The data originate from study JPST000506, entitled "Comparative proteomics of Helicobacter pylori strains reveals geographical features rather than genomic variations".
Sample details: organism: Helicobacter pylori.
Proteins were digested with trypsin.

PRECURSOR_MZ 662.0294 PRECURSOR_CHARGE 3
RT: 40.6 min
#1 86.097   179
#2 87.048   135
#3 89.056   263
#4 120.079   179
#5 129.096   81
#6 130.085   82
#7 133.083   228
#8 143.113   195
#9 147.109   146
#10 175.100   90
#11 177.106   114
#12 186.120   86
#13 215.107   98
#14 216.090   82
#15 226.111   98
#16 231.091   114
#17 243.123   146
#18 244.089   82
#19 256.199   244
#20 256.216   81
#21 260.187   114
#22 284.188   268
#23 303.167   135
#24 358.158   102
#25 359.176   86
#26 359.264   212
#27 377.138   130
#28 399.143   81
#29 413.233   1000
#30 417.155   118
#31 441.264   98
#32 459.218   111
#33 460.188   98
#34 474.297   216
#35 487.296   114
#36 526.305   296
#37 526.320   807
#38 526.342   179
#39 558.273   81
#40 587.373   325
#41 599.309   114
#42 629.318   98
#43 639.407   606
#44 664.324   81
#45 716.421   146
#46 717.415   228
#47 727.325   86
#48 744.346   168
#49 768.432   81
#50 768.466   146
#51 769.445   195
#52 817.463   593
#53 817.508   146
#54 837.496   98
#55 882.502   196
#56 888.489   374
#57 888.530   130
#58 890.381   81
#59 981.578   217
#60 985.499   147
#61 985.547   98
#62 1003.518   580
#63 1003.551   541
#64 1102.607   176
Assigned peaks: 147.11 (y1), 260.19 (y2), 359.26 (y3), 474.30 (y4), 587.37 (y5), 716.42 (y6), 817.46 (y7), 888.49 (y8), 1003.52 (y9), 1102.61 (y10), 284.19 (b2), 413.23 (b3), 526.32 (b4), 639.41 (b5), 768.47 (b6), 882.50 (b7), 981.58 (b8), 130.09 (y1-NH3), 985.50 (y9-H2O), 664.32 (y12-H2O 2+), 143.11 (a1), 256.20 (a2), 244.09 (internal-EN), 358.16 (internal-EID), 417.16 (internal-DATE), 441.26 (internal-IDVL), 86.10 (imm. L/I)
Candidates:
1. (cam)-IIELLENVDATEIDVLK [moderate, 75%]